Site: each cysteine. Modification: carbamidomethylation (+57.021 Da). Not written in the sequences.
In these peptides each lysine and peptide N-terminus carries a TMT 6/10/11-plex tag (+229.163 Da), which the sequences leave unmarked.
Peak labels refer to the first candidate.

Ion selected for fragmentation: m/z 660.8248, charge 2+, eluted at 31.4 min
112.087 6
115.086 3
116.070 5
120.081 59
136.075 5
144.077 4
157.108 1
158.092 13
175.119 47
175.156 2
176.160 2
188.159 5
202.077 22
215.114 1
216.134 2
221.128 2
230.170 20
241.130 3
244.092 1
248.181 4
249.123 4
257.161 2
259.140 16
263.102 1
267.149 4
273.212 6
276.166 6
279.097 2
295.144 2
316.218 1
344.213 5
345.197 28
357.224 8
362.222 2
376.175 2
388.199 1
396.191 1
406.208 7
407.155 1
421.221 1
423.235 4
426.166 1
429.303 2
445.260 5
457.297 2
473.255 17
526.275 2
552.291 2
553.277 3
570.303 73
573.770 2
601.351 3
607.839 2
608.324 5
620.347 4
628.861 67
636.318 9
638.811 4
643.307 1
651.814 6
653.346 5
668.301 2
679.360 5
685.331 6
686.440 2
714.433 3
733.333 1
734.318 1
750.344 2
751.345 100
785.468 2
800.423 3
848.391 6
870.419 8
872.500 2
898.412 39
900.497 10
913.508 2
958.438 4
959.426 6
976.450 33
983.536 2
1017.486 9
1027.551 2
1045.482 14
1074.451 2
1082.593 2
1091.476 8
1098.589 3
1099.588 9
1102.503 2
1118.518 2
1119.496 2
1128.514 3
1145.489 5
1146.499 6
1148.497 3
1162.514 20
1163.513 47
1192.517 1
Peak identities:
175.12 y1 +R
276.17 y2 +T
423.24 y3 +F
570.30 y4 +F
685.33 y5 +D
848.39 y6 +Y
976.45 y7 +Q
345.20 b1 +D
473.26 b2 +Q
636.32 b3 +Y
751.35 b4 +D
898.41 b5 +F
1045.48 b6 +F
157.11 y1-H2O
158.09 y1-NH3
259.14 y2-NH3
406.21 y3-NH3
552.29 y4-H2O
553.28 y4-NH3
668.30 y5-NH3
958.44 y7-H2O
959.43 y7-NH3
733.33 b4-H2O
734.32 b4-NH3
1128.51 b7-H2O
445.26 a2
608.32 a3
870.42 a5
1017.49 a6
651.81 parent-H2O^2
221.13 FT-CO internal
249.12 FT internal
263.10 DF internal
267.15 FF-CO internal
279.10 YD internal
295.14 FF internal
396.19 FFT internal
407.16 QYD internal
426.17 YDF internal
112.09 imm. R-NH3
120.08 imm. F
136.08 imm. Y
230.17 intact tag
Peptide call: DQYDFFTR, almost certain, 99%
PTMs: only the fixed ones; Molecular formula: C58[13C]4H86N13[15N]O18; Precursor error: +0.1 ppm; Matched intensity: 64%; Measured neutral mass: 1319.635 Da; Order taken from the database: none

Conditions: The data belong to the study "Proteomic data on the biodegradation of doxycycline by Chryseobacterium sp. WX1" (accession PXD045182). The sample originates from Chryseobacterium sp. P567. Sample conditions: strain: WX1; material: cells; time: 24 h; medium: doxycycline degradation medium. Protease used: trypsin. Tandem mass spectra were obtained on Orbitrap Exploris 480 by means of HCD fragmentation.